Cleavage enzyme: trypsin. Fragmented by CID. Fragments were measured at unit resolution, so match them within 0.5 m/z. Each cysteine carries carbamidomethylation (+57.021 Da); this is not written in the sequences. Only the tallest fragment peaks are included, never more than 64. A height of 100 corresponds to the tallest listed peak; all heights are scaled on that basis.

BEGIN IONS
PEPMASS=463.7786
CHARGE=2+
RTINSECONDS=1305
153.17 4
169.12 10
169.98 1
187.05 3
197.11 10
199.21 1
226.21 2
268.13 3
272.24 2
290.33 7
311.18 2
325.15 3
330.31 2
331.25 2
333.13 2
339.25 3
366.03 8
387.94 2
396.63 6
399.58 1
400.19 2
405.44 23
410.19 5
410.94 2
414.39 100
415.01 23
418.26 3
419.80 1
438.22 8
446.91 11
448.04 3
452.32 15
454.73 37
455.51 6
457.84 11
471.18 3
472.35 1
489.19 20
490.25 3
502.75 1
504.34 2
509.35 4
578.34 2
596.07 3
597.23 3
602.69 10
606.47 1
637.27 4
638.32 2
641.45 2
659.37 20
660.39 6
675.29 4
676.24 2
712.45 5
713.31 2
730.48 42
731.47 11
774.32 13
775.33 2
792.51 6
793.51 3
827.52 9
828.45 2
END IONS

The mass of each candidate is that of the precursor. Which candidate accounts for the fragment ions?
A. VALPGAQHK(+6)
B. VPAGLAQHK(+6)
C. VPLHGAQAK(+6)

B, peptide VPAGLAQHK(+6).

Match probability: 0.99
Assignments: y1+ at 153.17; a2+ at 169.12; b2+ at 197.11; b3+ at 268.13; y2-H2O+ at 272.24; y2+ at 290.33; b4+ at 325.15; y8++ at 414.39; y3+ at 418.26; b5+ at 438.22; precursor-H2O++ at 454.73; y4+ at 489.19; y4+ isotope at 490.25; b6+ at 509.35; b7+ at 637.27; b7+ isotope at 638.32; y6+ at 659.37; y6+ isotope at 660.39; y7-H2O+ at 712.45; y7+ at 730.48; y7+ isotope at 731.47; b8+ at 774.32; b8+ isotope at 775.33; y8+ at 827.52; y8+ isotope at 828.45